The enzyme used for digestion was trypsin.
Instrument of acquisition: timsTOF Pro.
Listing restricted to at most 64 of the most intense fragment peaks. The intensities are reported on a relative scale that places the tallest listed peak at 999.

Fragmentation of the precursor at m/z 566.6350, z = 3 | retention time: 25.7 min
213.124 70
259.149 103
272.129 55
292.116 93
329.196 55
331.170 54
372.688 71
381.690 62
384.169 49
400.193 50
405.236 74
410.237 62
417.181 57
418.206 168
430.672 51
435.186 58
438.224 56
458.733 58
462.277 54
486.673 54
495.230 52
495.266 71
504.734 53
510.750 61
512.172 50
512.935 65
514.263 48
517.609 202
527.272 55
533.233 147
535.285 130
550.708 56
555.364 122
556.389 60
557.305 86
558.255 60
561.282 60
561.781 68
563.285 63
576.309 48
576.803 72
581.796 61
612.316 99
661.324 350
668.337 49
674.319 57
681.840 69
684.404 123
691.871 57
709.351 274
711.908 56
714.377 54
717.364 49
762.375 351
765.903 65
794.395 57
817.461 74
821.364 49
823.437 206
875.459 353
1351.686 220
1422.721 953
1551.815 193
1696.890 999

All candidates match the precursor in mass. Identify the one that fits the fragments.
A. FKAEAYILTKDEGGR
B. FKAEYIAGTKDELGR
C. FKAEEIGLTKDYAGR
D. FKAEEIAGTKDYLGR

Which one? A, FKAEAYILTKDEGGR.

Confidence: 0.99
Fragment ions: 259.15 -> b2-NH3 | 329.20 -> b3-H2O | 331.17 -> y6 2+ | 372.69 -> y7-H2O 2+ | 381.69 -> y7 2+ | 400.19 -> y4-H2O | 418.21 -> y4 | 435.19 -> int(AEAY) | 517.61 -> y14 3+ | 533.23 -> y5 | 576.31 -> y10 2+ | 661.32 -> y6 | 762.38 -> y7 | 823.44 -> b7 | 875.46 -> y8 | 1351.69 -> y12 | 1422.72 -> y13